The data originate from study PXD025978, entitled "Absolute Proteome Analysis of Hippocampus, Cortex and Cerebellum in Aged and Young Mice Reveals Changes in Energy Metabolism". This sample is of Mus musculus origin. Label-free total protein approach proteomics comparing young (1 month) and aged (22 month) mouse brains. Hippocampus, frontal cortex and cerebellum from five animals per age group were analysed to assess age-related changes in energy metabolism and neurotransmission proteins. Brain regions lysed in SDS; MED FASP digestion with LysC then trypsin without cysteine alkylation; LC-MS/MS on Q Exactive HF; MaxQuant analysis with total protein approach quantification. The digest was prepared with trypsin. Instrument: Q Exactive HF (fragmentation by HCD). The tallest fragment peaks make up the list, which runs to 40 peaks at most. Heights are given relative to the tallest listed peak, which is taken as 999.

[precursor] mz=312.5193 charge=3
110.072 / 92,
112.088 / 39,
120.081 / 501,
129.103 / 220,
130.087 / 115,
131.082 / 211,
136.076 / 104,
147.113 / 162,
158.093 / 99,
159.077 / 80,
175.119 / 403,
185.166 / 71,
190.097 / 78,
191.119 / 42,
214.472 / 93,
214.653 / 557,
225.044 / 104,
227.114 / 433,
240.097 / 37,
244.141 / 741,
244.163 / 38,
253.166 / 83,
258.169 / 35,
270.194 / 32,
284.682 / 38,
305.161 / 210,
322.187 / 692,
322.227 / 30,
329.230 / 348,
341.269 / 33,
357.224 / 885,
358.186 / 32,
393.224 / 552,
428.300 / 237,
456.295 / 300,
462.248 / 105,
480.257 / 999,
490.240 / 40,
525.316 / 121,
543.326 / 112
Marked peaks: 480.257: y4+ | 357.224: b3+ | 244.141: b2+ | 322.187: y2+ | 393.224: y3+ | 120.081: imm(F) | 227.114: b2-NH3+ | 175.119: y1+ | 329.230: a3+ | 456.295: b4+ | 428.300: a4+ | 131.082: int. SA-CO | 305.161: y2-NH3+ | 525.316: b5-H2O+ | 543.326: b5+ | 462.248: y4-H2O+ | 158.093: y1-NH3+ | 159.077: int. SA | 112.088: imm(R-NH3) | 270.194: int. RL
Best match: SRLVSAFR (99%)
Modified residues: none; Intensity explained: 78%